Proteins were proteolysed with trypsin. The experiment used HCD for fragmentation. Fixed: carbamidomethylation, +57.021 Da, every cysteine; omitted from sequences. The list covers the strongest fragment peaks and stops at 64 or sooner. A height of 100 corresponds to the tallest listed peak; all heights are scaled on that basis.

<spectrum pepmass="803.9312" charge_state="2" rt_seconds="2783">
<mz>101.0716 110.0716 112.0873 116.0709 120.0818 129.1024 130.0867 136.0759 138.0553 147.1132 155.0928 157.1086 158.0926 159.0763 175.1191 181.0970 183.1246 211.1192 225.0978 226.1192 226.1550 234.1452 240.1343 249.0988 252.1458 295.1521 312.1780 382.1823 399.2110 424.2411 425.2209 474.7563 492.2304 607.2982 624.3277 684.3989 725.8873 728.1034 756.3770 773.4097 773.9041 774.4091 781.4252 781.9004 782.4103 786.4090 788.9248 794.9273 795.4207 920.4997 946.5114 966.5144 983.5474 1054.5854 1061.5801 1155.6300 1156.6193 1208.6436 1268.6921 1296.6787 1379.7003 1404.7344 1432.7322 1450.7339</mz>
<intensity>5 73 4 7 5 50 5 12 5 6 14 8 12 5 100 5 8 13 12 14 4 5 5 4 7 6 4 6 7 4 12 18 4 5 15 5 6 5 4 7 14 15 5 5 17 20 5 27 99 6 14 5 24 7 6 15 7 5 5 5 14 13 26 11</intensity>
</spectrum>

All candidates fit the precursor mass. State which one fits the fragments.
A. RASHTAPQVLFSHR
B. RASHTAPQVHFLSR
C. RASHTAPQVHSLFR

Option A: RASHTAPQVLFSHR. Ion types: b and y; matched: 15 for A, 11 for B and 11 for C.

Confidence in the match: 99%
Assignments: 101.0716 -> imm. Q, 110.0716 -> imm. H, 112.0873 -> imm. R-NH3, 120.0818 -> imm. F, 157.1086 -> y1-H2O+, 158.0926 -> y1-NH3+, 159.0763 -> int. AS, 175.1191 -> y1+, 211.1192 -> b2-NH3+, 225.0978 -> int. SH, 226.1192 -> int. PQ, 295.1521 -> y2-NH3+, 312.1780 -> y2+, 382.1823 -> y3-NH3+, 399.2110 -> y3+, 425.2209 -> b8++, 474.7563 -> b9++, 607.2982 -> b6-NH3+, 624.3277 -> b6+, 725.8873 -> y13++, 794.9273 -> prec-H2O++, 795.4207 -> prec-NH3++, 966.5144 -> y8-NH3+, 983.5474 -> y8+, 1054.5854 -> y9+, 1061.5801 -> b10+, 1155.6300 -> y10+, 1208.6436 -> b11+, 1379.7003 -> y12+, 1432.7322 -> b13+, 1450.7339 -> y13+